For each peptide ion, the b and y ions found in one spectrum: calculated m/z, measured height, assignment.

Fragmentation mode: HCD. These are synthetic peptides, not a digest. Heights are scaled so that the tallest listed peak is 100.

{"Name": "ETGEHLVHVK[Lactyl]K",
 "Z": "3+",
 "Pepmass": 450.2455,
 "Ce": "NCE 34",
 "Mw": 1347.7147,
 "Mz": [147.11, 231.10, 292.18, 341.72, 347.23, 398.26, 446.30, 466.79, 531.31, 554.22, 559.82, 583.36, 601.81, 610.34, 667.30, 682.42, 795.51, 932.57],
 "i": [30, 3, 47, 7, 100, 6, 59, 47, 10, 2, 31, 47, 4, 13, 3, 34, 28, 6],
 "label": ["y1", "b2", "y4++", "y5++", "y2", "y6++", "y3", "y7++", "y8++", "b5", "y9++", "y4", "b10++", "y10++", "b6", "y5", "y6", "y7"]}

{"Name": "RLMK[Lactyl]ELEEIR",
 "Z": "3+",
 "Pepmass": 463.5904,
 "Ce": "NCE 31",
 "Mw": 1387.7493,
 "Mz": [175.12, 201.12, 209.13, 270.19, 288.20, 301.18, 365.70, 401.23, 417.25, 422.24, 486.76, 494.77, 546.29, 551.28, 560.29, 601.35, 659.37, 730.39, 788.41, 843.48, 972.52, 988.53],
 "i": [37, 4, 1, 12, 45, 6, 5, 33, 38, 2, 1, 1, 100, 1, 2, 35, 42, 60, 18, 7, 1, 2],
 "label": ["y1", "b3++", "y3++", "b2", "y2", "b4++", "b5++", "b3", "y3", "b6++", "b7++", "y7++", "y4", "b8++", "y8++", "b4", "y5", "b5", "y6", "b6", "b7", "y7"]}

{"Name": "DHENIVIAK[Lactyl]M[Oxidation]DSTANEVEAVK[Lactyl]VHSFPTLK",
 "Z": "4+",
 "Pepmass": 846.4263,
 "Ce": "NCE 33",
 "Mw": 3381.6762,
 "Mz": [147.11, 253.09, 260.20, 354.67, 361.24, 382.14, 415.23, 458.30, 496.18, 564.82, 605.37, 609.26, 614.36, 649.88, 692.40, 708.33, 714.40, 763.93, 821.42, 828.45, 829.46, 831.08, 885.48, 892.45, 892.46, 920.99, 928.53, 971.52, 1015.03, 1072.55, 1092.57, 1128.64, 1146.06, 1227.71, 1239.60, 1281.64, 1298.75, 1427.79, 1526.86, 1769.94],
 "i": [13, 26, 9, 4, 4, 18, 5, 46, 38, 6, 14, 87, 3, 8, 25, 100, 12, 14, 67, 10, 47, 4, 15, 57, 57, 16, 37, 11, 13, 11, 22, 44, 11, 25, 8, 5, 29, 34, 14, 4],
 "label": ["y1", "b2", "y2", "b6++", "y3", "b3", "y7++", "y4", "b4", "y9++", "y5", "b5", "y10++", "y11++", "y6", "b6", "y12++", "y13++", "b7", "y14++", "y7", "y21+++", "y15++", "b8", "y23+++", "y16++", "y8", "y17++", "y18++", "y19++", "b9", "y9", "y20++", "y10", "b10", "y22++", "y11", "y12", "y13", "y15"]}

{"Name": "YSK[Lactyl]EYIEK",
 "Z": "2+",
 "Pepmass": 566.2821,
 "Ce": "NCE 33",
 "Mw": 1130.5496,
 "Mz": [147.11, 251.10, 276.16, 389.24, 441.23, 451.22, 484.75, 493.23, 552.30, 580.26, 681.35, 881.46, 968.49],
 "i": [38, 14, 27, 23, 9, 6, 11, 17, 32, 26, 44, 55, 100],
 "label": ["y1", "b2", "y2", "y3", "y6++", "b3", "y7++", "b7++", "y4", "b4", "y5", "y6", "y7"]}

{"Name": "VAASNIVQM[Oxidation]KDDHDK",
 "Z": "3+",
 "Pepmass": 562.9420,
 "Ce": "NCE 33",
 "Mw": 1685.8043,
 "Mz": [147.11, 171.11, 242.15, 262.14, 379.18, 399.20, 443.22, 514.23, 516.72, 556.31, 566.26, 622.80, 629.25, 679.82, 723.34, 757.35, 758.86, 783.44, 794.38, 904.38, 1032.44, 1131.51, 1244.59],
 "i": [15, 100, 10, 19, 3, 33, 3, 22, 3, 7, 20, 11, 16, 11, 37, 16, 57, 3, 53, 19, 23, 35, 7],
 "label": ["y1", "b2", "b3", "y2", "y6++", "y3", "b5", "y4", "y8++", "b6", "y9++", "y10++", "y5", "y11++", "y12++", "y6", "y13++", "b8", "y14++", "y7", "y8", "y9", "y10"]}

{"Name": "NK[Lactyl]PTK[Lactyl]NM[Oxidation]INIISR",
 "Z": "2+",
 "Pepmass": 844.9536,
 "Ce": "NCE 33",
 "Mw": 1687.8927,
 "Mz": [175.12, 262.15, 315.17, 375.24, 412.22, 488.32, 513.27, 588.82, 602.36, 639.35, 657.84, 687.87, 713.38, 715.45, 787.93, 862.48, 974.46, 976.52, 1176.64, 1277.69, 1314.67, 1374.74],
 "i": [16, 27, 100, 29, 6, 11, 9, 7, 25, 5, 16, 56, 2, 17, 4, 10, 2, 32, 14, 11, 10, 93],
 "label": ["y1", "y2", "b2", "y3", "b3", "y4", "b4", "y9++", "y5", "y10++", "b10++", "y11++", "b5", "y6", "y12++", "y7", "b7", "y8", "y9", "y10", "b10", "y11"]}

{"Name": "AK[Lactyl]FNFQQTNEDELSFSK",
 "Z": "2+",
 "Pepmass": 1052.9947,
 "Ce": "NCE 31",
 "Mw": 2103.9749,
 "Mz": [147.11, 234.14, 272.16, 381.21, 419.23, 468.25, 519.26, 533.27, 576.28, 581.33, 680.34, 710.37, 713.33, 786.86, 808.40, 825.40, 917.42, 936.43, 936.46, 954.44, 1017.48, 1037.51, 1068.48, 1169.53, 1280.59, 1297.59, 1425.65, 1524.66, 1572.72, 1686.76, 1833.83],
 "i": [14, 31, 100, 28, 28, 35, 4, 14, 3, 13, 27, 17, 7, 5, 6, 17, 1, 9, 9, 7, 6, 5, 27, 22, 22, 27, 26, 1, 7, 6, 5],
 "label": ["y1", "y2", "b2", "y3", "b3", "y4", "b8++", "b4", "b9++", "y5", "b5", "y6", "y12++", "y13++", "b6", "y7", "y15++", "b15++", "b7", "y8", "y16++", "b8", "y9", "y10", "b10", "y11", "y12", "b12", "y13", "y14", "y15"]}

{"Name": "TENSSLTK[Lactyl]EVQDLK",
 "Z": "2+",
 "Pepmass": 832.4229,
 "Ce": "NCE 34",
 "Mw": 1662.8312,
 "Mz": [147.11, 231.10, 260.20, 345.14, 375.22, 432.17, 503.28, 602.35, 632.29, 731.39, 931.51, 1032.56, 1145.64, 1232.67, 1319.71, 1433.75],
 "i": [28, 67, 36, 20, 29, 12, 40, 42, 6, 38, 45, 100, 38, 45, 29, 24],
 "label": ["y1", "b2", "y2", "b3", "y3", "b4", "y4", "y5", "b6", "y6", "y7", "y8", "y9", "y10", "y11", "y12"]}